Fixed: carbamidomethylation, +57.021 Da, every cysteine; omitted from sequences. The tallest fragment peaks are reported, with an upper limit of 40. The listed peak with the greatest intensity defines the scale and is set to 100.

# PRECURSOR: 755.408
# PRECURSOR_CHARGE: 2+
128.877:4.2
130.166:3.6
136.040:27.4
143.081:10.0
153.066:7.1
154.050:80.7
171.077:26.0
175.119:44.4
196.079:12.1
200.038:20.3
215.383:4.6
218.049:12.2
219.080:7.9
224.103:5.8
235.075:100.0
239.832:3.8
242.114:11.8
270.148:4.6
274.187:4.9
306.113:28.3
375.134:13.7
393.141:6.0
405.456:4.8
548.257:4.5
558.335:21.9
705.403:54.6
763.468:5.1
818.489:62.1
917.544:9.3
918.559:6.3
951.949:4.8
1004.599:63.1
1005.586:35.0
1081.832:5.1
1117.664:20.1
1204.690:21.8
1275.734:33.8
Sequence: SM[Oxidation]ASLSVLFGQVVR - very strong, 99%
Bond coverage: 10 of 13
Source protein: Mitochondrial potassium channel ATP-binding subunit (Abcb8, Q9CXJ4)
Annotated peaks: 171.077 (b2-CH4SO), 175.119 (y1), 219.080 (internal M[Oxidation]A), 235.075 (b2), 242.114 (b3-CH4SO), 274.187 (y2), 306.113 (b3), 375.134 (b4-H2O), 393.141 (b4), 558.335 (y5), 705.403 (y6), 818.489 (y7), 917.544 (y8), 1004.599 (y9), 1117.664 (y10), 1204.690 (y11), 1275.734 (y12)

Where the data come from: Species: Mus musculus. Recorded for this sample: material: heart mitochondria; extract: digitonin, BN-PAGE gel slices. Proteolysis: trypsin. Spectrometer: Q Exactive. The software merged each recognised isotope cluster into one peak at charge 1.